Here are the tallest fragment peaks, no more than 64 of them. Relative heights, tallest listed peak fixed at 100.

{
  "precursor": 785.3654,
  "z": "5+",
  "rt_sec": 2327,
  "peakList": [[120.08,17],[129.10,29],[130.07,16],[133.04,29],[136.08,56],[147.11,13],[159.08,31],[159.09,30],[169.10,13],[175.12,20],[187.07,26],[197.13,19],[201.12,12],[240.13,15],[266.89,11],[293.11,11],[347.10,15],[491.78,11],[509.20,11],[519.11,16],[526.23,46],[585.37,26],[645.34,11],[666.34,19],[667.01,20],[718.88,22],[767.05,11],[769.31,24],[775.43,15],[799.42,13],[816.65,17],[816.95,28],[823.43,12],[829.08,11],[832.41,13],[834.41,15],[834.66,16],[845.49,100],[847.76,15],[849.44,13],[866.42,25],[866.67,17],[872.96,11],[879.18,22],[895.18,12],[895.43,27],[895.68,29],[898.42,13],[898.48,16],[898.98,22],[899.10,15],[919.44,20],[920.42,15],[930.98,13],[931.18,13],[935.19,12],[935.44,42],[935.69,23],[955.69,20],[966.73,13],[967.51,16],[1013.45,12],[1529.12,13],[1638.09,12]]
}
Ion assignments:
- y1, 175.12
- y5, 585.37
- y7, 845.49
- y8++, 491.78
- y14++, 718.88
- y15++, 775.43
- y18+++, 666.34
- b2, 187.07
- b3, 347.10
- a2, 159.08
- imm(C(cam)), 133.04
- imm(Y), 136.08
- imm(W), 159.09
Peptide: DAC(cam)NEALRDWSGSYETAHYM(ox)LGTAAGPHPYPTIVR - 90%
Modifications: carbamidomethylation on C3 and oxidation on M20 | Mass error: +1.7 ppm | Intensity explained: 31% | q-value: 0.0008 | Taxon: Escherichia coli | Order not fixed by the main ion series: D1-A2, N4-A17, H18-M20, G22-P27, P29-Y30, P31-V34

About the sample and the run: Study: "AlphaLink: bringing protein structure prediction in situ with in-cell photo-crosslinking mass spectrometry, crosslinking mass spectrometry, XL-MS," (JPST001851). Taxonomy: Escherichia coli. Conditions of this sample: run type: fraction series; strain: K12; material: cells; treatment: photo-leucine labelling and in-cell UV crosslinking; dose: 0.75 mM photo-leucine; time: 22 h growth; medium: M9 minimal medium with 0.2% glucose; extract: membrane fraction, crosslinked peptides enriched by SCX and SEC; fraction: SCX20_SEC6. Digestion was done with trypsin. Data were collected on Orbitrap Fusion Lumos.